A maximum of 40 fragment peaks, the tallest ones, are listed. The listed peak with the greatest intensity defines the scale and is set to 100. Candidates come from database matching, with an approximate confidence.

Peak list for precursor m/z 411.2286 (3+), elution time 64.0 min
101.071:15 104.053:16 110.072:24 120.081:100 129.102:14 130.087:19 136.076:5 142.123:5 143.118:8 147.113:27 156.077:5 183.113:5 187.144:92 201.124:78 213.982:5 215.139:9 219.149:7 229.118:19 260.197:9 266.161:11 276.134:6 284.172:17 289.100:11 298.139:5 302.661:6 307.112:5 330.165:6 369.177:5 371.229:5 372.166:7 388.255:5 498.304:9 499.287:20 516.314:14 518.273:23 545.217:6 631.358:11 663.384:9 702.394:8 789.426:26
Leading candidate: TLDISAISFHK (confidence 99%)
Modifications: none
Formula: C56H90N14O17
Mass error: +2.5 ppm
Intensity explained: 73%
Neutral mass: 1230.664 Da
Order not fixed by the main ion series: T1-L2, S8-F9
Ions assigned:
101.071 15 unknown
104.053 16 unknown
110.072 24 imm(H)
120.081 100 imm(F)
129.102 14 y1-18
130.087 19 y1-17
136.076 5 unknown
142.123 5 unknown
143.118 8 unknown
147.113 27 y1
156.077 5 unknown
183.113 5 int(IS-18)
187.144 92 a2
201.124 78 int(IS)
213.982 5 unknown
215.139 9 b2
219.149 7 unknown
229.118 19 int(LD)
260.197 9 unknown
266.161 11 y2-18
276.134 6 unknown
284.172 17 y2
289.100 11 unknown
298.139 5 unknown
302.661 6 unknown
307.112 5 unknown
330.165 6 b3
369.177 5 unknown
371.229 5 unknown
372.166 7 int(SFH)
388.255 5 unknown
498.304 9 unknown
499.287 20 unknown
516.314 14 unknown
518.273 23 y4
545.217 6 unknown
631.358 11 y5
663.384 9 unknown
702.394 8 y6
789.426 26 y7

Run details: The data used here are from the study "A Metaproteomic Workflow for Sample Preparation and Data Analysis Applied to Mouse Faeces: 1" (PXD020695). The protease used was trypsin. Spectra were acquired by HCD fragmentation; the instrument was Q Exactive HF.